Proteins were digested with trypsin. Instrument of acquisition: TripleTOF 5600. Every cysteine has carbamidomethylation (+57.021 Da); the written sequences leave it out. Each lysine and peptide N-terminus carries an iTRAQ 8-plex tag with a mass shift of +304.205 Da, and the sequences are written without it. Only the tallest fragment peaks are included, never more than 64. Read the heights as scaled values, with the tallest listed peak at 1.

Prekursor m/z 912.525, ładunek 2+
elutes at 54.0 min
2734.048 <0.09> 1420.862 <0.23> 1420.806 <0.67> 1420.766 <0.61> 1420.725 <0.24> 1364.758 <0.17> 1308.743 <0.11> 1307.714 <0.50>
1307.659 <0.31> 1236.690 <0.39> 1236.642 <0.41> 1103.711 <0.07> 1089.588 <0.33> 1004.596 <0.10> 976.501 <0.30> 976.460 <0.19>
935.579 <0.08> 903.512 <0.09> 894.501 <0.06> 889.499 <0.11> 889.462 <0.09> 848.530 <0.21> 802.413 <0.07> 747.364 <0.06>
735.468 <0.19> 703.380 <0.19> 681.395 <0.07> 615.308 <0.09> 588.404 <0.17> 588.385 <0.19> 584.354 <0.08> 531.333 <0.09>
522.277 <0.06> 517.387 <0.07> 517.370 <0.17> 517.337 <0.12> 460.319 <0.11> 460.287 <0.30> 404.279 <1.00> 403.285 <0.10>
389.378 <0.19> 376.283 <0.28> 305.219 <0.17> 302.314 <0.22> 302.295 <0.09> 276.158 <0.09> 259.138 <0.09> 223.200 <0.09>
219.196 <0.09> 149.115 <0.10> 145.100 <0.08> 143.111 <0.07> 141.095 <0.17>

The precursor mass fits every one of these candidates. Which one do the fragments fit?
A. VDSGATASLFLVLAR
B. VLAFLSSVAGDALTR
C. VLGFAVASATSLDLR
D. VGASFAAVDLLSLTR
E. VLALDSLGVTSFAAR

Result: B, VLAFLSSVAGDALTR. Compare the matched b and y ions: 2 for A, 14 for B, 5 for C, 2 for D and 6 for E.

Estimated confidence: 0.99
Assigned peaks: b(1) (404.279), y(14) (1420.766), y(13) (1307.714), y(12) (1236.642), y(11) (1089.588), y(4) (460.287), y(10) (976.501), a(1) (376.283), y(7) (703.380), b(4) (735.468), b(2) (517.370), b(3) (588.404), b(11) (1364.758), b(7)-H2O (1004.596), y(2)-NH3 (259.138), y(6)-NH3 (615.308), y(9) (889.462), precursor-H2O++ (903.512), b(6) (935.579)